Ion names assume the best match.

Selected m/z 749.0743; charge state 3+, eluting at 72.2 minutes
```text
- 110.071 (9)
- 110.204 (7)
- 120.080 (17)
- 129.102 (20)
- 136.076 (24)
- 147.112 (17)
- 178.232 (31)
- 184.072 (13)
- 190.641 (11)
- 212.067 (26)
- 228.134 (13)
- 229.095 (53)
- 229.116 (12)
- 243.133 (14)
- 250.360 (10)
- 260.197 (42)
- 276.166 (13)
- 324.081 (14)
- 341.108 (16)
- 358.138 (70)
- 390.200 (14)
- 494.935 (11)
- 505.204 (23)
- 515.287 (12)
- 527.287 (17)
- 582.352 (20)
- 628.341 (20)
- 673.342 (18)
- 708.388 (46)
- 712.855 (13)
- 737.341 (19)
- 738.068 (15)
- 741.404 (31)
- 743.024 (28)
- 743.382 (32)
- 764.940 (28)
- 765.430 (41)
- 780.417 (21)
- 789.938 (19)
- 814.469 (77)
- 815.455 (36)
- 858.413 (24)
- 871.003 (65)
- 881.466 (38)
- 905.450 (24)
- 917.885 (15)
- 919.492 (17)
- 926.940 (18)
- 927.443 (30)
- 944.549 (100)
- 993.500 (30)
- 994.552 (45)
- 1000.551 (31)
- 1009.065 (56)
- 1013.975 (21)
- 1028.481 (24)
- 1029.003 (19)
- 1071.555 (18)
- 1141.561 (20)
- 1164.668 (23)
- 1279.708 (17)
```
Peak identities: y1+ +K 147.112; y2+ +L 260.197; y6+ 780.417; y7+ +T 881.466; y8+ +I 994.552; y10+ +GI 1164.668; y12++ +HN 708.388; y13++ +I 764.940; y14++ +V 814.469; y15++ +I 871.003; y16++ +F 944.549; y17++ +E 1009.065; b2+ +NN 229.095; b3+ +E 358.138; b4+ +F 505.204; b17++ 993.500; y1-H2O+ 129.102; y17-NH3++ 1000.551; b2-NH3+ 212.067; b3-NH3+ 341.108; p-NH3+++ 743.382; H immonium 110.071; F immonium 120.080; Y immonium 136.076
Possible sequences:
#1 NNEFIVIHNGIITNYKDLK (0.99)
Modified residues: none
Chemical formula: C102H161N27O30
Calculated monoisotopic mass: 2244.1903 Da
Precursor error: +4.8 ppm
Protein match: Glutamine--fructose-6-phosphate aminotransferase [isomerizing] 1 (Gfpt1, P47856)
Protein positions: 115-133
Species: Mus musculus
Measured neutral mass: 2244.201 Da
Order not shown by the fragments: H8-N9, G10-I11, N14-D17

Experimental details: Sample origin: Mus musculus. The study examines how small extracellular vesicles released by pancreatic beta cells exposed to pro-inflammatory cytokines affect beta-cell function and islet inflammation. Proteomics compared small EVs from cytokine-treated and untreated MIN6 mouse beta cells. Conditions of this sample: strain: MIN6; material: small extracellular vesicles from beta cells; treatment: pro-inflammatory cytokines. Peptides were generated by digestion with trypsin. Instrument = Orbitrap Fusion Lumos; fragmentation = HCD.